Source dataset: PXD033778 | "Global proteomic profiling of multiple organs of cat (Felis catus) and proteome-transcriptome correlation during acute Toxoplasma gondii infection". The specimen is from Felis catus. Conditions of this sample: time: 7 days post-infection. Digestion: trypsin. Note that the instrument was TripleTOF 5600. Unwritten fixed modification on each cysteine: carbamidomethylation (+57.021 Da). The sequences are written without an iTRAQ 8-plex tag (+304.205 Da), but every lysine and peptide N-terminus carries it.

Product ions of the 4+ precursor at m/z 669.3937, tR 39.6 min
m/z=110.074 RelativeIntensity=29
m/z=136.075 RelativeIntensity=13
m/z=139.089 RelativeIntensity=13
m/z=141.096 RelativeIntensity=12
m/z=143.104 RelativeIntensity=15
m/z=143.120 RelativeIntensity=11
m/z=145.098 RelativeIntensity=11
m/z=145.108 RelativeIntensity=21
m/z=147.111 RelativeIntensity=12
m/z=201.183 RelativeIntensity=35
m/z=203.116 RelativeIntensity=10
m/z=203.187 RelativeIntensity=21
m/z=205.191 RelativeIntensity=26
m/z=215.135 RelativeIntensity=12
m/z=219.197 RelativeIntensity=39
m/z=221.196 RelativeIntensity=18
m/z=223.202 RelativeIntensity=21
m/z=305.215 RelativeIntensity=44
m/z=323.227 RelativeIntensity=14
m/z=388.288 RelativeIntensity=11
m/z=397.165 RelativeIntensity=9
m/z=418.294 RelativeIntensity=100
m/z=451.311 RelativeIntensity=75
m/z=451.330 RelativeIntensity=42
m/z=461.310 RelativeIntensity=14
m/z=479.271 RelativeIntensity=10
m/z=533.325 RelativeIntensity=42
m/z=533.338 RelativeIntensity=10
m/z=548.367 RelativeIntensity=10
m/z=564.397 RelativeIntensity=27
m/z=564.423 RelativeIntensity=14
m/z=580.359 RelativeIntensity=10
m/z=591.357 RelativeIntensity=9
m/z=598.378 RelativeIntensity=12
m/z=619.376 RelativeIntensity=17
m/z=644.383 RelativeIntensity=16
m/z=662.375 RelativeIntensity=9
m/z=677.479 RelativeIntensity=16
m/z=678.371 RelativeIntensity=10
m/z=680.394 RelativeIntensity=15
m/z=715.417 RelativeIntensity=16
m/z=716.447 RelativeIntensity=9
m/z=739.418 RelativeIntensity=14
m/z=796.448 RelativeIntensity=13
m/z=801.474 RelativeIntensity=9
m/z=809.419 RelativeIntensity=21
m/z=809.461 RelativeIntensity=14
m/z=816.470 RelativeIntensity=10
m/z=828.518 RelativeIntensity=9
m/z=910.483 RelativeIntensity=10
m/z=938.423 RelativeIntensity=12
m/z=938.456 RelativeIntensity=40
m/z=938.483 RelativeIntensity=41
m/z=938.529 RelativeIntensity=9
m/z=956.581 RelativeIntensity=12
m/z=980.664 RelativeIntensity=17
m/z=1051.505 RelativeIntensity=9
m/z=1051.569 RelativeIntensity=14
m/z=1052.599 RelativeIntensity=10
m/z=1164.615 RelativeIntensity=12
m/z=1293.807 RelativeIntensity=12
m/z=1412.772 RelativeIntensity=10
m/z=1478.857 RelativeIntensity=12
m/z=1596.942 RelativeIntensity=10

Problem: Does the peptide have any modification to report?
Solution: None to report.

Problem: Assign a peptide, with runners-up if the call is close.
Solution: {"IDFEEIIKNEGTLLK": "firm, 99%"}

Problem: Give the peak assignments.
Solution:
- 418.294: b1
- 451.311: y1
- 533.325: b2
- 564.397: y2
- 662.375: b3-H2O
- 677.479: y3
- 680.394: b3
- 809.419: b4
- 910.483: a5
- 938.483: b5
- 1051.569: b6
- 1596.942: b8

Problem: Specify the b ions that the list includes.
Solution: b1, b2, b3, b4, b5, b6 and b8.